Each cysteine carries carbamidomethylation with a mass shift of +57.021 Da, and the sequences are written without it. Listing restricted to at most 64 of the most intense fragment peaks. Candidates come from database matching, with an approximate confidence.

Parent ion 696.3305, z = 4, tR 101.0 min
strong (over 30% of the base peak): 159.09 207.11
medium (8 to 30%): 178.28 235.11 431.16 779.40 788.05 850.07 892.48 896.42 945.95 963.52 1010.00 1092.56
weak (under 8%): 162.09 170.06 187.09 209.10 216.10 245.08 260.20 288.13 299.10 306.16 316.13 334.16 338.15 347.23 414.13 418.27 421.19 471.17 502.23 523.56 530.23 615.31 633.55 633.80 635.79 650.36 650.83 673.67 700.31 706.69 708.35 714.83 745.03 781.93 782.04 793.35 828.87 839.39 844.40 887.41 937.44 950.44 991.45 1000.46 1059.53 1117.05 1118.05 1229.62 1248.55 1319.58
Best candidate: SFWEDVKVNFDDAHEAIETMASIK (0.99)
Modified residues: none; Matched intensity: 75%; Backbone bonds with an ion: 19 of 23; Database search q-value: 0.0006
Matched peaks: 207.11 -> a2 | 159.09 -> W immonium | 850.07 -> y22+++ | 945.95 -> y17++ | 963.52 -> y9 | 1092.56 -> y10 | 235.11 -> b2 | 779.40 -> y7 | 896.42 -> y16++ | 788.05 -> y21+++ | 892.48 -> y8 | 1010.00 -> y18++ | 431.16 -> int(WED) | 615.31 -> y11++ | 650.83 -> y12++ | 745.03 -> y20+++ | 316.13 -> int(WE) | 650.36 -> y6 | 418.27 -> y4 | 706.69 -> y19+++ | 673.67 -> y18+++ | 347.23 -> y3 | 839.39 -> y15++ | 708.35 -> y13++ | 1229.62 -> y11 | 288.13 -> int(WE-CO) | 260.20 -> y2 | 1117.05 -> y20++ | 1059.53 -> y19++ | 530.23 -> int(WEDV) | 245.08 -> int(ED) | 338.15 -> int(AHE) | 887.41 -> y16-H2O++ | 306.16 -> int(FW-CO) | 209.10 -> int(AH) | 937.44 -> y17-NH3++ | 421.19 -> b3 | 334.16 -> int(FW)

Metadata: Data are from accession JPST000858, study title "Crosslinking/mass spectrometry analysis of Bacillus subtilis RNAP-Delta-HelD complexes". Sulfo-SDA photo-crosslinking, SDS-PAGE band excision, in-gel digestion, StageTip desalting; 10% injected directly, 90% SEC-fractionated (Superdex Peptide); C18 nanoLC, Orbitrap Fusion Lumos DDA, HCD, charge 3-7+. Sample conditions: organism: Bacillus subtilis; material: purified RNA polymerase complex; genotype: RNAP from helD and rpoE (delta) deletion strain; treatment: delta and HelD added; extract: unfractionated digest (10%). Digestion protease: trypsin. Instrument for these spectra: Orbitrap Fusion Lumos.